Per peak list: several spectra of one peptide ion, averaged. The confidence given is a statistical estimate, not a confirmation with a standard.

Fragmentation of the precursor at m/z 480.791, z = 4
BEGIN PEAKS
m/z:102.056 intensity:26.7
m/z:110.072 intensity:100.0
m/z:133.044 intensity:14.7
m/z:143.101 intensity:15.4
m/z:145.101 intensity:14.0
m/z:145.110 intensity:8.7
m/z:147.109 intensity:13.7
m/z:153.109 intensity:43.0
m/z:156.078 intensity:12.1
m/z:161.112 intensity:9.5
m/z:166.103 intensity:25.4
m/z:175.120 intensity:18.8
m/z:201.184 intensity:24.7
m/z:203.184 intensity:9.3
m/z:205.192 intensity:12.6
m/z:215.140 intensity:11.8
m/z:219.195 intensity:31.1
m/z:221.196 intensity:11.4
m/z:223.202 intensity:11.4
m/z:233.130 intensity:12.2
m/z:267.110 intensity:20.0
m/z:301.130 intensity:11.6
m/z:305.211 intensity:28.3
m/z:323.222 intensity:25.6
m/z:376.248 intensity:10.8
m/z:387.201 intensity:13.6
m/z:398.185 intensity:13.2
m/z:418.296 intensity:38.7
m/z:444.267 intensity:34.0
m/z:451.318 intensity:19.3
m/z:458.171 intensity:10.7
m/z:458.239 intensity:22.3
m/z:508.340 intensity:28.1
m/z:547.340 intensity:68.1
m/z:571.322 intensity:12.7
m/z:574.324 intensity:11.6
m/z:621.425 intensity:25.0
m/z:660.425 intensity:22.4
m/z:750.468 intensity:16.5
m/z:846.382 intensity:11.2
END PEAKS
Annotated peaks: 451.318 y1 +K[iTRAQ8plex]; 508.340 y2 +G; 621.425 y3 +L; 750.468 y4 +E; 444.267 y5^2 +H; 574.324 y7^2 +PY; 418.296 b1 +[iTRAQ8plex]-I; 547.340 b2 +E; 660.425 b3 +L; 267.110 internal HE; 301.130 internal YH; 398.185 internal PYH; 102.056 imm E; 110.072 imm H; 305.211 cleaved tag
Top hit: [iTRAQ8plex]-IELLPYHELGK[iTRAQ8plex] 99%
Modifications: an iTRAQ 8-plex tag on the N-terminus and an iTRAQ 8-plex tag on K11
Theoretical neutral mass: 1919.1342 Da
Intensity explained: 53%
Backbone bonds with an ion: 9 of 10
Source protein: Pyruvate formate-lyase 1-activating enzyme (pflA, P0A9N4)
Protein positions: 197-207
Taxon: Escherichia coli
Order not shown by the fragments: P5-Y6

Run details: Species sampled: Escherichia coli. Tandem mass spectra were obtained by HCD.